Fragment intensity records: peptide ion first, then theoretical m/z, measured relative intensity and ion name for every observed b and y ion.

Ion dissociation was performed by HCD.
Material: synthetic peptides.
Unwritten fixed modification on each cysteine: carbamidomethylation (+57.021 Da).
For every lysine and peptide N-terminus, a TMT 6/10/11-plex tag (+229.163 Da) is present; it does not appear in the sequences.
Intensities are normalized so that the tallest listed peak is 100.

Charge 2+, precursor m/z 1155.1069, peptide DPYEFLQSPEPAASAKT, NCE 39
345.197|100.0 b(1)
442.250|9.0 b(2)
477.323|19.0 y(2)
548.361|13.0 y(3)
605.313|17.0 b(3)
635.393|18.0 y(4)
734.356|57.0 b(4)
777.467|3.0 y(6)
874.520|36.0 y(7)
881.424|35.0 b(5)
994.508|15.0 b(6)
1003.562|2.0 y(8)
1095.578|2.0 b(16)(2+)
1100.615|17.0 y(9)
1122.567|13.0 b(7)
1187.647|8.0 y(10)
1209.599|5.0 b(8)
1315.706|2.0 y(11)
1428.790|1.0 y(12)
1435.694|1.0 b(10)
1575.858|1.0 y(13)

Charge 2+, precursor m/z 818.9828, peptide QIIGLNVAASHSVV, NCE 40
118.086|1.0 y(1)
358.229|68.0 b(1)
441.246|7.0 y(4)
471.313|59.0 b(2)
584.397|56.0 b(3)
641.418|59.0 b(4)
710.909|3.0 b(12)(2+)
754.502|45.0 b(5)
868.545|100.0 b(6)
967.614|31.0 b(7)
1038.651|23.0 b(8)
1109.688|17.0 b(9)
1196.720|15.0 b(10)

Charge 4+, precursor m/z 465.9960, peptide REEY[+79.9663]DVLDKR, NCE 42
175.119|21.0 y(1)
193.639|4.0 b(1)(2+)
258.161|3.0 b(2)(2+)
266.692|100.0 y(2)(2+)
322.682|11.0 b(3)(2+)
324.206|5.0 y(3)(2+)
380.748|5.0 y(4)(2+)
386.271|2.0 b(1)
430.282|12.0 y(5)(2+)
444.197|8.0 b(4)(2+)
487.795|6.0 y(6)(2+)
501.710|62.0 b(5)(2+)
532.377|1.0 y(2)
551.244|6.0 b(6)(2+)
607.786|2.0 b(7)(2+)
609.310|3.0 y(7)(2+)
665.300|6.0 b(8)(2+)
1002.413|6.0 b(5)